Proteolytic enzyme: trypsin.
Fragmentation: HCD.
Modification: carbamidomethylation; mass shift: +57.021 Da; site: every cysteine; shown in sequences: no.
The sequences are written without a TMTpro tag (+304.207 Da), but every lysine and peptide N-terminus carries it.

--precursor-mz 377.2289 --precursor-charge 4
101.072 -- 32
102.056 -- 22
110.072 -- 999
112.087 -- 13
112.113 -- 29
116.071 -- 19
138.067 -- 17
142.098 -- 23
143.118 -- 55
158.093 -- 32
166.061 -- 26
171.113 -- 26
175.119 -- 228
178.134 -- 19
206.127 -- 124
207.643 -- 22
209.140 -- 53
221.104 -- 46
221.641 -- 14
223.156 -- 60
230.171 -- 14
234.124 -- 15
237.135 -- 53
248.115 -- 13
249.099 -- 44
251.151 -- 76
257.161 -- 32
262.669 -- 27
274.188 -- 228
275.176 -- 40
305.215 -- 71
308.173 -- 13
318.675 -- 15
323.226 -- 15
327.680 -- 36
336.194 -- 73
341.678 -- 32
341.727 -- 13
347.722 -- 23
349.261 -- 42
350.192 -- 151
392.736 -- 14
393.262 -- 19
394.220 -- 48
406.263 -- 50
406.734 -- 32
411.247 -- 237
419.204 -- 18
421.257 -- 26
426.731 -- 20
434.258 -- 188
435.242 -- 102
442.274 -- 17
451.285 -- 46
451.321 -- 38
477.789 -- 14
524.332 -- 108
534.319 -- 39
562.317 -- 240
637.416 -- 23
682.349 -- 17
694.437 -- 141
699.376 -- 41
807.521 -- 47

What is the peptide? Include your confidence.
EQHLGLLHVR 99%

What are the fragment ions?
- imm Q, 101.072
- imm E, 102.056
- imm H, 110.072
- imm R-NH3, 112.087
- internal LG-CO, 143.118
- y1-NH3, 158.093
- internal LG, 171.113
- y1, 175.119
- y3^2, 206.127
- internal HV-CO, 209.140
- internal HL-CO, 223.156
- internal HV, 237.135
- internal HL, 251.151
- y2-NH3, 257.161
- y4^2, 262.669
- y2, 274.188
- tag ion, 305.215
- internal HLG, 308.173
- b3-NH3^2, 341.678
- y6^2, 347.722
- b3^2, 350.192
- y3-NH3, 394.220
- a1, 406.263
- b4^2, 406.734
- y3, 411.247
- internal HLGL, 421.257
- b5-NH3^2, 426.731
- b1, 434.258
- b5^2, 435.242
- y4, 524.332
- a2, 534.319
- b2, 562.317
- y5, 637.416
- b3-NH3, 682.349
- y6, 694.437
- b3, 699.376
- y7, 807.521

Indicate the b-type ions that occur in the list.
b1, b2, b3, b4 and b5.

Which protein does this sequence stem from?
Microtubule-actin cross-linking factor 1, isoforms 6/7 (MACF1, O94854, Homo sapiens), residues 518 to 527.

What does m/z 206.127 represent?
m/z 206.127 corresponds to y3^2, i.e. the last 3 residues (HVR), charge 2+.